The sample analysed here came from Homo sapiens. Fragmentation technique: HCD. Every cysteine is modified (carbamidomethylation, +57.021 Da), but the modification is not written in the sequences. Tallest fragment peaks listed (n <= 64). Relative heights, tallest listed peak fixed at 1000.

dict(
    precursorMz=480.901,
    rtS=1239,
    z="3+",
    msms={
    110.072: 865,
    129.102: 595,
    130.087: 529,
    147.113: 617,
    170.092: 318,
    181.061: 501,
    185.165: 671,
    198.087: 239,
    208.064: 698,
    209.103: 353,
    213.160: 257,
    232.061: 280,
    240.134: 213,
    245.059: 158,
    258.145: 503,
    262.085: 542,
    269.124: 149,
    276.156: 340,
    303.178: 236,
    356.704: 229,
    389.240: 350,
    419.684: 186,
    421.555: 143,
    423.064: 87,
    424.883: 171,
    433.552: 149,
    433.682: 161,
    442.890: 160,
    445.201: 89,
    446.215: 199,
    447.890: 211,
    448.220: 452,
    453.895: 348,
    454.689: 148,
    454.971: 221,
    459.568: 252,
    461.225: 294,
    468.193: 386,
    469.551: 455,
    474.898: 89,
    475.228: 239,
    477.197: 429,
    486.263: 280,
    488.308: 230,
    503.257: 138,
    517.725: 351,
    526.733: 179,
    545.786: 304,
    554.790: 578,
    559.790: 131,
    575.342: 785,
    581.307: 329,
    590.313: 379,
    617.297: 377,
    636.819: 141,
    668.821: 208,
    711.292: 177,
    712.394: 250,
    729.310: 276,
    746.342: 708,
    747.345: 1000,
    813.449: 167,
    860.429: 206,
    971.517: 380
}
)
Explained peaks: 147.113 y1 +K, 276.156 y2 +E, 389.240 y3 +I, 488.308 y4 +V, 575.342 y5 +S, 712.394 y6 +H, 356.704 y6 2+, 813.449 y7 +T, 971.517 y9 +SA, 486.263 y9 2+, 554.790 y10 2+ +H, 590.313 y11 2+ +A, 442.890 y12 3+ +M(ox), 262.085 b2 +NM(ox), 433.682 b8 2+, 477.197 b9 2+ +S, 526.733 b10 2+ +V, 129.102 y1-H2O, 130.087 y1-NH3, 258.145 y2-H2O, 545.786 y10-H2O 2+, 581.307 y11-H2O 2+, 198.087 b2-CH4SO, 245.059 b2-NH3, 269.124 b3-CH4SO, 711.292 b7-H2O, 468.193 b9-H2O 2+, 517.725 b10-H2O 2+, 459.568 parent-CH4SO 3+, 474.898 parent-H2O 3+, 475.228 parent-NH3 3+, 185.165 VI-CO internal, 209.103 AH internal, 213.160 VI internal, 110.072 immonium H
Candidate sequences:
  NM(ox)AHSATHSVIEK: secure
Backbone bonds with an ion: 11 of 12; From protein: Putative nuclease HARBI1 (HARBI1, Q96MB7); Taxon: Homo sapiens; Order taken from the database: S5-A6